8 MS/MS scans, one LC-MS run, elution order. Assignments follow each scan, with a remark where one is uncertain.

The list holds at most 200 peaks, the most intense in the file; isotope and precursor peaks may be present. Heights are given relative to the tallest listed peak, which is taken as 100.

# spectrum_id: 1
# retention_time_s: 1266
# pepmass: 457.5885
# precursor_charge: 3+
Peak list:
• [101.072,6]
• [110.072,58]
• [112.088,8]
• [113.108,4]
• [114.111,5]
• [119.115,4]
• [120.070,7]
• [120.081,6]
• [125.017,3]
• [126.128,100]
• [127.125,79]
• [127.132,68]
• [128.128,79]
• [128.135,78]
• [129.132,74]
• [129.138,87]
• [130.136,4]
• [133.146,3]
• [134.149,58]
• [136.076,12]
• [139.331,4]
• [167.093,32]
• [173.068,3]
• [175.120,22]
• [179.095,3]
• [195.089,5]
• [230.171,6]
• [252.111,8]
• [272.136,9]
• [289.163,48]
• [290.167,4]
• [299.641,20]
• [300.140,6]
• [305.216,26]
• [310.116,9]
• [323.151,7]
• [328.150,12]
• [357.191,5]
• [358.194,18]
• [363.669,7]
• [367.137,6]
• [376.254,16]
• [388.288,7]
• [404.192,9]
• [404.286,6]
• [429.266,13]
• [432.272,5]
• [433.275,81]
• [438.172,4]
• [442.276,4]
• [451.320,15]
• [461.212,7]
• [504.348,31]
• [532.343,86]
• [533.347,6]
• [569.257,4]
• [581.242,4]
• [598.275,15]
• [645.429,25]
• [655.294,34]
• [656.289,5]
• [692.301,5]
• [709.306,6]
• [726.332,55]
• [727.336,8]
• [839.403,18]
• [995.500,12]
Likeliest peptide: no reliable match

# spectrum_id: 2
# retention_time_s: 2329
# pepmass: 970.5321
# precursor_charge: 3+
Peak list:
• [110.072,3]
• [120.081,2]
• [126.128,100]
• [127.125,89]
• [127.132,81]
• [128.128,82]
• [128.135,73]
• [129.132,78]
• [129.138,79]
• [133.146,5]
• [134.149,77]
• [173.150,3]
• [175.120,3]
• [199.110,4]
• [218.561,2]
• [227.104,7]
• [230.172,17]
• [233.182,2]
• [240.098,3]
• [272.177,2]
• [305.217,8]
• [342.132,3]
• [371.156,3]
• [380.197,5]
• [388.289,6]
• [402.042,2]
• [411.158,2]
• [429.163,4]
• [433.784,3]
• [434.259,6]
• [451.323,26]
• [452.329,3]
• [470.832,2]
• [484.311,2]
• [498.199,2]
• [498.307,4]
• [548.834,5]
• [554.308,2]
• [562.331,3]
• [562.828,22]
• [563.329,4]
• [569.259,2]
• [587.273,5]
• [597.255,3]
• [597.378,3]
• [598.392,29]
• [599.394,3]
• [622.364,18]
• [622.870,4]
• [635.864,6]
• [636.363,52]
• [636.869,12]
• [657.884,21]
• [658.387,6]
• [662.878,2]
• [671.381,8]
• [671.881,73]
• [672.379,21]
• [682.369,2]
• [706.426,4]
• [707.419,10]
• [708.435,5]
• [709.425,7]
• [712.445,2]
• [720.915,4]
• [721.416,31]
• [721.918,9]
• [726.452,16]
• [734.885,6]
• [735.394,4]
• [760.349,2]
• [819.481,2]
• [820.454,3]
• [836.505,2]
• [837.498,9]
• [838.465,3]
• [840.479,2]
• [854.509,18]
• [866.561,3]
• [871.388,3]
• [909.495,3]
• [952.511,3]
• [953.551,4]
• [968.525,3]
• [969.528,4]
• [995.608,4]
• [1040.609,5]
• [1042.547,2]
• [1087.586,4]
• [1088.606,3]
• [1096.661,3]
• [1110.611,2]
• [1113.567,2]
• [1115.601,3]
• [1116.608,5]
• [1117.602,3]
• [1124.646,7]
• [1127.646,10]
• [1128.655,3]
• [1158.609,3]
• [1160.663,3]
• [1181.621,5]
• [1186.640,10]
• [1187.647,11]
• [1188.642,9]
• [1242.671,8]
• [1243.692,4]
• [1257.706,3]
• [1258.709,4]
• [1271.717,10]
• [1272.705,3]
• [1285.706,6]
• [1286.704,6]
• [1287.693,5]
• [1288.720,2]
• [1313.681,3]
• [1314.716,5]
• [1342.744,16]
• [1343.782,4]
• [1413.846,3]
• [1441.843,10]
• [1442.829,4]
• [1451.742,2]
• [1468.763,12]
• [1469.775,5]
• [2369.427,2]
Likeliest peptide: none found

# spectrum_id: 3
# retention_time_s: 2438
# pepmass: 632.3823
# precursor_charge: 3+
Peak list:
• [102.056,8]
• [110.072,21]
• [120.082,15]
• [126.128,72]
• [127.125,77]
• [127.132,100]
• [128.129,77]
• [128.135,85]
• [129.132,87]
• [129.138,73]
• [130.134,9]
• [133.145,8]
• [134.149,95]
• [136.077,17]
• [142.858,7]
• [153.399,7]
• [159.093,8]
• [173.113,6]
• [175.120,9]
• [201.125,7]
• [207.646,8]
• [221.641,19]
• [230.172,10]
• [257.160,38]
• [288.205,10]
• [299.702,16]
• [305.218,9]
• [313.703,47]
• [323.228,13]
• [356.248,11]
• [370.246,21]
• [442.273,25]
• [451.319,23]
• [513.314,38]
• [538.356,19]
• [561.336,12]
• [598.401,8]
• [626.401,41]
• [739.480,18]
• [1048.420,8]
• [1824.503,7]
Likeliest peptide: no reliable match

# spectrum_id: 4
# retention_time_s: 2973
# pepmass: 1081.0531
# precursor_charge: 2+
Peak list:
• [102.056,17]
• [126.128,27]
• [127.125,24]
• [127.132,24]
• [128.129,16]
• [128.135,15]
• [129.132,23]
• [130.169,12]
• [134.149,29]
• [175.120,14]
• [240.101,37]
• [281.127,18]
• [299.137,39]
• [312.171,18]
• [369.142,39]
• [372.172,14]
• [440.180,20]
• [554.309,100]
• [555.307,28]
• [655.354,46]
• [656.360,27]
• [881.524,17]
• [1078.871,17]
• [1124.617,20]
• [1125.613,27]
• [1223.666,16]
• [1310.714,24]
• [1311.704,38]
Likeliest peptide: Q[Ammonia-loss]QEAPSNLSVNELLTPQGPR (prob. 35%) / QQ[Ammonia-loss]EAPSNLSVNELLTPQGPR (prob. 35%) / something unlisted (prob. 30%)
Fragment annotation, taking the likeliest candidate: 554.309 [y(5)], 655.354 [y(6)], 369.142 [b(3)], 299.137 [int. PSN], 240.101 [b(2)], 555.307 [y(5) M+1], 1125.613 [y(10) M+1], 656.360 [y(6) M+1], 1310.714 [y(12)], 1124.617 [y(10)], 440.180 [b(4)], 312.171 [y(3)-NH3], 281.127 [int. PSN-H2O], 881.524 [y(8)], 102.056 [immonium E], 175.120 [y(1)]

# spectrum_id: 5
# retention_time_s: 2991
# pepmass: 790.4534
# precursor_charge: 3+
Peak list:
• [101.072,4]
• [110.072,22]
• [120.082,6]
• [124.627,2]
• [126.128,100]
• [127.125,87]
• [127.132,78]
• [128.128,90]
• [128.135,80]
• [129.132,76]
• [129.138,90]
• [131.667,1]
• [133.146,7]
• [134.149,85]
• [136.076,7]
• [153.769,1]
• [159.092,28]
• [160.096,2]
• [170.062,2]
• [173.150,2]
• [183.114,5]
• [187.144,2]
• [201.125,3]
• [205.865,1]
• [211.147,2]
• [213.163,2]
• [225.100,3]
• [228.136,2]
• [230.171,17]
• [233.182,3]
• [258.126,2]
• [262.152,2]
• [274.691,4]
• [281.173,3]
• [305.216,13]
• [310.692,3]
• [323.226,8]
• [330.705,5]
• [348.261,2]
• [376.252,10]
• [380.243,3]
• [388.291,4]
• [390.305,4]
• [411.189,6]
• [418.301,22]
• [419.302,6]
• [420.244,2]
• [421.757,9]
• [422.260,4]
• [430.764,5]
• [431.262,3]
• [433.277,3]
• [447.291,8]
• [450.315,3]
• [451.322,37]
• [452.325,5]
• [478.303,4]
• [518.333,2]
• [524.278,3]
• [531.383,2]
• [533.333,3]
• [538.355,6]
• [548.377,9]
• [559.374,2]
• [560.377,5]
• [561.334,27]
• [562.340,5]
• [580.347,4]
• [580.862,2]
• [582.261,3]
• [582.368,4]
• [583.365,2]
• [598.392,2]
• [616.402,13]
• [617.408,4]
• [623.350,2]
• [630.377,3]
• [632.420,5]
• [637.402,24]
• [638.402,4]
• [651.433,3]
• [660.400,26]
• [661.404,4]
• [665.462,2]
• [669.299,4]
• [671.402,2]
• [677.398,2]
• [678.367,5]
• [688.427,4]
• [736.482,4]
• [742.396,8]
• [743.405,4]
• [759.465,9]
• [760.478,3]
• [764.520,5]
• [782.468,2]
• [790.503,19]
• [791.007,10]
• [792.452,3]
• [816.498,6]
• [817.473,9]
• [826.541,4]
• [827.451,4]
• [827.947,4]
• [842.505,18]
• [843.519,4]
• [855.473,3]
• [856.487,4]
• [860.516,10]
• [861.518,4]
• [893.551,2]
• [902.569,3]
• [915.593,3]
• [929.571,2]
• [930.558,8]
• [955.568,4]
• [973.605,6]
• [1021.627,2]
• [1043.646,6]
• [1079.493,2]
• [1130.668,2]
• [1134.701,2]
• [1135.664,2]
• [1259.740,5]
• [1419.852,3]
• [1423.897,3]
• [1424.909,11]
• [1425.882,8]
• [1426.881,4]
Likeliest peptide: unassigned

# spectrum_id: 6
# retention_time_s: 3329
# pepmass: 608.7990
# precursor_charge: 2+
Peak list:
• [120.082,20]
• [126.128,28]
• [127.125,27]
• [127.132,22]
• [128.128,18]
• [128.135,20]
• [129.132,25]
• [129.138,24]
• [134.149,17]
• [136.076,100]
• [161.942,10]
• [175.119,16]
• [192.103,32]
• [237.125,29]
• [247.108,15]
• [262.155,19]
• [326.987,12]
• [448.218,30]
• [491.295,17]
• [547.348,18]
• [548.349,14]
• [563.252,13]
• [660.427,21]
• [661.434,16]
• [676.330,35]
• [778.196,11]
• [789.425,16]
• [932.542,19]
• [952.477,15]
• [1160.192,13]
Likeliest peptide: YTYLLDGESR (prob. 99%)
Fragment annotation: 136.076 [immonium Y], 676.330 [y(6)], 448.218 [y(4)], 237.125 [a(2)], 262.155 [y(2)], 789.425 [y(7)], 175.119 [y(1)], 247.108 [b(2)-H2O], 952.477 [y(8)], 563.252 [y(5)]

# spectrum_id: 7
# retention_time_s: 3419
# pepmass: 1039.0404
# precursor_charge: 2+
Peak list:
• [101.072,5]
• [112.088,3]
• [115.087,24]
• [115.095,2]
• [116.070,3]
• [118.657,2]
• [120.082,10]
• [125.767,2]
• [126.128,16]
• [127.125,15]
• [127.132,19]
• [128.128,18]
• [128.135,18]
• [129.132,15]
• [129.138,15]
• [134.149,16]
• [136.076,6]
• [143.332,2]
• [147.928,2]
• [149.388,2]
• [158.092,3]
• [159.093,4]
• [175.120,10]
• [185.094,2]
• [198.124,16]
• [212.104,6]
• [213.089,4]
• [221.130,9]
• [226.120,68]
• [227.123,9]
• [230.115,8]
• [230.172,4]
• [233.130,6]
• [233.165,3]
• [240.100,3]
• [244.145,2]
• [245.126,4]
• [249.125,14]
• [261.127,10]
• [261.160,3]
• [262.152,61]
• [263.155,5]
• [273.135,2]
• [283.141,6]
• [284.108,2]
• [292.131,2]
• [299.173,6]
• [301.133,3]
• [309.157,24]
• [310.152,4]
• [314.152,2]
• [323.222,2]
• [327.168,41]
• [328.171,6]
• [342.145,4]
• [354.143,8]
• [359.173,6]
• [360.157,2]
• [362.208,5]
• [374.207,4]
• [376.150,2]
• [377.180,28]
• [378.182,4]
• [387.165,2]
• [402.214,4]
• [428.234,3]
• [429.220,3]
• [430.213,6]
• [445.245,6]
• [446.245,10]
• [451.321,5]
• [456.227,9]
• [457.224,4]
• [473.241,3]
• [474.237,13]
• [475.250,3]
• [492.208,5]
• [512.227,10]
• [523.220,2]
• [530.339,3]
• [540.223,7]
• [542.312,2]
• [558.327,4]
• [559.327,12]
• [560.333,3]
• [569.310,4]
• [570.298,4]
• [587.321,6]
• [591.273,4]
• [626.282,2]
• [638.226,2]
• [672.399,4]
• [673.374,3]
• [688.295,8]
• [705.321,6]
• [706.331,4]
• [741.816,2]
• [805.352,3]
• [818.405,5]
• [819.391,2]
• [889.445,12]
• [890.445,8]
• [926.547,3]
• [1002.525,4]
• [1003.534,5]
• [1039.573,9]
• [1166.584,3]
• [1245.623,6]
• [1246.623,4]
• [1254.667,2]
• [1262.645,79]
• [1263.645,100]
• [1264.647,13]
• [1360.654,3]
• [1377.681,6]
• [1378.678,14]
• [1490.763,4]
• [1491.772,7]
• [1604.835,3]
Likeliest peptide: PQTFLLDPYIALNVDDSR (prob. 99%)
Fragment annotation: 1263.645 [y(11) M+1], 1262.645 [y(11)], 226.120 [b(2)], 262.152 [y(2)], 327.168 [b(3)], 377.180 [y(3)], 309.157 [b(3)-H2O], 198.124 [a(2)], 249.125 [int. TF], 1264.647 [y(11) M+2], 474.237 [b(4)], 559.327 [a(5)], 889.445 [y(8)], 175.120 [y(1)], 120.082 [immonium F], 446.245 [a(4)], 261.127 [int. PY], 456.227 [b(4)-H2O], 221.130 [int. TF-CO], 227.123 [b(2) M+1], 230.115 [int. QT], 688.295 [y(6)-NH3], 890.445 [y(8) M+1], 1491.772 [y(13) M+1], 1377.681 [y(12)], 136.076 [immonium Y], 212.104 [int. QT-H2O], 705.321 [y(6)], 359.173 [y(3)-H2O], 328.171 [b(3) M+1], 1245.623 [y(11)-NH3], 445.245 [int. PYIA], 587.321 [b(5)], 299.173 [a(3)], 233.130 [int. PY-CO], 362.208 [int. TFL], 818.405 [y(7)], 1003.534 [y(9) M+1], 101.072 [immonium Q], 492.208 [y(4)], 263.155 [y(2) M+1], 570.298 [b(5)-NH3], 1002.525 [y(9)], 569.310 [b(5)-H2O], 374.207 [int. PYI], 591.273 [y(5)], 245.126 [y(2)-NH3], 213.089 [int. DP], 1490.763 [y(13)], 378.182 [y(3) M+1], 1246.623 [y(11)-NH3 M+1], 158.092 [y(1)-NH3], 1360.654 [y(12)-NH3], 233.165 [int. FL-CO], 112.088 [immonium R-NH3], 560.333 [a(5) M+1], 261.160 [int. FL], 360.157 [y(3)-NH3], 185.094 [int. DP-CO], 376.150 [int. DPY]

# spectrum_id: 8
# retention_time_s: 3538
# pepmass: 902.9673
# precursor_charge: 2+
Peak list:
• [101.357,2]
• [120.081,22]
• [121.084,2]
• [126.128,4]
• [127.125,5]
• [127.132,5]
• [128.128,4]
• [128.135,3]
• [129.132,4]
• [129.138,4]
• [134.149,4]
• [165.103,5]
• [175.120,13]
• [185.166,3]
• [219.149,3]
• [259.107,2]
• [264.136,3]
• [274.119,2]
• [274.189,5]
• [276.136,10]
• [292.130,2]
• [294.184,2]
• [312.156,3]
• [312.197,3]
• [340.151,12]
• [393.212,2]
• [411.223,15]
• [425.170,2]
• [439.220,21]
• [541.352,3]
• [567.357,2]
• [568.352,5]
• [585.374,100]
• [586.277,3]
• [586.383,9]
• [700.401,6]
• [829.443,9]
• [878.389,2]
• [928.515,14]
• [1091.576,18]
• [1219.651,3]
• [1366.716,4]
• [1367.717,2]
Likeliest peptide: Q[Ammonia-loss]DLVFQYVEDPTIVR (prob. 70%) / something unlisted (prob. 30%)
Fragment annotation: 585.374 [y(5)], 120.081 [immonium F], 439.220 [b(4)], 1091.576 [y(9)], 411.223 [a(4)], 928.515 [y(8)], 175.120 [y(1)], 340.151 [b(3)], 276.136 [int. FQ], 829.443 [y(7)], 700.401 [y(6)], 274.189 [y(2)], 568.352 [y(5)-NH3], 1366.716 [y(11)], 312.156 [a(3)], 264.136 [int. QY-CO], 1367.717 [y(11) M+1], 292.130 [int. QY], 121.084 [immonium F M+1]

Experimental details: Organism: Mus musculus. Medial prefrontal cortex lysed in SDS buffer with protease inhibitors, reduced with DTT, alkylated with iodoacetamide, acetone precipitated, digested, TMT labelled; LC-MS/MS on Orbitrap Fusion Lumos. The sample: material: medial prefrontal cortex. The protein sample was treated with trypsin for digestion. What were the spectra measured on? Orbitrap Fusion Lumos.